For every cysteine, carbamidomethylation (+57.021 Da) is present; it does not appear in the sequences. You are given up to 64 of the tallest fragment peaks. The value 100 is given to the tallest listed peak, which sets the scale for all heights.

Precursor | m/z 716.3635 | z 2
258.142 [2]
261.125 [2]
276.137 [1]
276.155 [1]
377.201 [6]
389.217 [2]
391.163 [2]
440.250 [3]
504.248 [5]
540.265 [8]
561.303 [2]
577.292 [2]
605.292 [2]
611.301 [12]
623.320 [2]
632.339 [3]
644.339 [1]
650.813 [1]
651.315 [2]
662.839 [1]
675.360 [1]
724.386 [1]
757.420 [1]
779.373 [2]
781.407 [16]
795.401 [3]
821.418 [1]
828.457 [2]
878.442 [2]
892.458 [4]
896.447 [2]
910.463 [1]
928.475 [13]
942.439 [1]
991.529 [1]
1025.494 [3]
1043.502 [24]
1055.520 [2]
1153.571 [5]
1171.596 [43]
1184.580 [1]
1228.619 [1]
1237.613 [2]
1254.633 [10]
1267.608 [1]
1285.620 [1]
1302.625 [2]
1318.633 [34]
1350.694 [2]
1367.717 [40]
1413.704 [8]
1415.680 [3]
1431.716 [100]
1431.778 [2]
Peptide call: IM(ox)KDFGLAYTEK, secure
Formula: C65H102N14O20S
Mass error: +0.6 ppm
Bonds covered: 11 of 11
Observed mass: 1430.712 Da
Fragment assignments: prec (1431.716) | y10 (1171.596) | y11 (1318.633) | y9 (1043.502) | y7 (781.407) | y8 (928.475) | y5 (611.301) | y11-CH4SO (1254.633) | y4 (540.265) | y3 (377.201) | b4 (504.248) | b8 (892.458) | y9-H2O (1025.494) | b4-CH4SO (440.250) | b8-CH4SO (828.457) | int M(ox)KD (391.163) | b9 (1055.520) | b5 (651.315) | b2 (261.125) | b3 (389.217) | a5 (623.320) | y10-H2O++ (577.292) | y2-H2O (258.142) | b9-CH4SO (991.529) | b6-CH4SO (644.339) | y6 (724.386) | b11 (1285.620) | b7-CH4SO (757.420) | y2 (276.155) | y8-H2O (910.463) | b7 (821.418) | b11-H2O (1267.608) | int M(ox)K (276.137) | y11-H2O++ (650.813)

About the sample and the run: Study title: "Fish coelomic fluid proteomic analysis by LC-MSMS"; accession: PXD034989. Cleavage enzyme: trypsin. The spectra were recorded on timsTOF Pro.